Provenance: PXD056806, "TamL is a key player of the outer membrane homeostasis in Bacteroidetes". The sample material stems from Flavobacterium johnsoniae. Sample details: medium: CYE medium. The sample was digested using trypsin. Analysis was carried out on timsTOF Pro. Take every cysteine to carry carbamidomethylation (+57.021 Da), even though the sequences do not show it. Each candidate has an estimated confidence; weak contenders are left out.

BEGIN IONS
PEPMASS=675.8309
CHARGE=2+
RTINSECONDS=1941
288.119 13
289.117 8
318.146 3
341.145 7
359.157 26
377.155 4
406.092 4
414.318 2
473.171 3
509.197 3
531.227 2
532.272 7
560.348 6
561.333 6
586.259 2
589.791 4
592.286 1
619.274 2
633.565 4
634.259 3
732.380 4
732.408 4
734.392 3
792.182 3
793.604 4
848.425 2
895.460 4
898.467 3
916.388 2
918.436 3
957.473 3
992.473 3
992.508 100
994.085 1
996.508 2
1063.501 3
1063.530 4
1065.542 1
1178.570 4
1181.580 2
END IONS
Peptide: TADAPYGDGSGIVK
Certainty: highly likely, 90%
Modifications: none
Theoretical neutral mass: 1349.6463 Da
Share of listed intensity explained: 69%
Cleavages seen: 6 of 13
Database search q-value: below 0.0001
Measured neutral mass: 1349.647 Da
Peak labels:
288.119 → b3
318.146 → internal PYG
341.145 → b4-H2O
359.157 → b4
532.272 → y11(2+)
560.348 → y6
589.791 → y12(2+)
619.274 → b6
732.380 → y8
895.460 → y9
992.508 → y10
1063.530 → y11
1178.570 → y12